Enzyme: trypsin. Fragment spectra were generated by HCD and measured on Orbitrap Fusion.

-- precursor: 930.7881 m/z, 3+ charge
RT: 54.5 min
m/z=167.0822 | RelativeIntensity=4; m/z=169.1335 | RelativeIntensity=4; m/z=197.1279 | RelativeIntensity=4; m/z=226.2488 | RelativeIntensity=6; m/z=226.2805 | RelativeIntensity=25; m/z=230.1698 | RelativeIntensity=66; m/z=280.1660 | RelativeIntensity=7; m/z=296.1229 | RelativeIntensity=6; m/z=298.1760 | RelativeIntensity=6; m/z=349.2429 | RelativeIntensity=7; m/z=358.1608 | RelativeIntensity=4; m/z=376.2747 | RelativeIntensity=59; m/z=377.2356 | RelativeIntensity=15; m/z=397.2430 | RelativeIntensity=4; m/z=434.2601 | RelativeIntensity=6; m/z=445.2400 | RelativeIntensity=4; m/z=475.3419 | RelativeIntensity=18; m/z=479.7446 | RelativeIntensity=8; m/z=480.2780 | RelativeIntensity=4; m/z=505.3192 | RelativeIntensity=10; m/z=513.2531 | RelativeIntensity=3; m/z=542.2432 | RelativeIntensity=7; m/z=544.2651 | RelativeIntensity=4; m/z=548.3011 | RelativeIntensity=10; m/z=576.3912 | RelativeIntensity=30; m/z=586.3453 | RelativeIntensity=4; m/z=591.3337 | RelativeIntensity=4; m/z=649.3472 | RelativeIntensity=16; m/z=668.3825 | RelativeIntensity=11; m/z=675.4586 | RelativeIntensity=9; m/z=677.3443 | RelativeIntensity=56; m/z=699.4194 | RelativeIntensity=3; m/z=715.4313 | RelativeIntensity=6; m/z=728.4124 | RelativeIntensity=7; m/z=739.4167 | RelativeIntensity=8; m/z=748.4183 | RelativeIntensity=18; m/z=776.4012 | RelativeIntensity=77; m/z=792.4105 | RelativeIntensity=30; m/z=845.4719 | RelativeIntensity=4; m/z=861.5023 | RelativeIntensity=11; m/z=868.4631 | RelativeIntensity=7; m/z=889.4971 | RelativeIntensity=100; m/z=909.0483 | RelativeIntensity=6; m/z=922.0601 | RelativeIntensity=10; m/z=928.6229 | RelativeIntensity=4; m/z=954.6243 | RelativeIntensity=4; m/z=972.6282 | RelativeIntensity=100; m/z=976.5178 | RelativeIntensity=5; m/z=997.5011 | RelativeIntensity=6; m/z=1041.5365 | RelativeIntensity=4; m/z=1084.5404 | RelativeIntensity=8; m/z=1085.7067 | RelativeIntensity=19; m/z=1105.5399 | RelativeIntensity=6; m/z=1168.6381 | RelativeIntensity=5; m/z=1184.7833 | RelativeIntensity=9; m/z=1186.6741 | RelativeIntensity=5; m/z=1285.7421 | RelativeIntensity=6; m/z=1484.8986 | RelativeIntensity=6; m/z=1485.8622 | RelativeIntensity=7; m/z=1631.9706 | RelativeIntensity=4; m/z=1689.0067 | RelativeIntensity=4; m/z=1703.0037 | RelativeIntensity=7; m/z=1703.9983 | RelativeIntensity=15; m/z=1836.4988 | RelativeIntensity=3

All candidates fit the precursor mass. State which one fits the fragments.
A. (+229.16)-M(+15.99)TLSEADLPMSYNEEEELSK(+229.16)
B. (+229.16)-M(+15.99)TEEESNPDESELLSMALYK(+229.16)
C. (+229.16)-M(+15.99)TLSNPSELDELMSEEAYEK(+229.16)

C
The counts of b and y ions that match are 3 for A, 1 for B and 10 for C.

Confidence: 0.99
Peak labels:
230.1698: intact tag
376.2747: y1
505.3192: y2
591.3337: b3
668.3825: y3
728.4124: b5-CH4SO
739.4167: y4
792.4105: b5
868.4631: y5
997.5011: y6
1041.5365: b8-CH4SO
1084.5404: y7
1105.5399: b8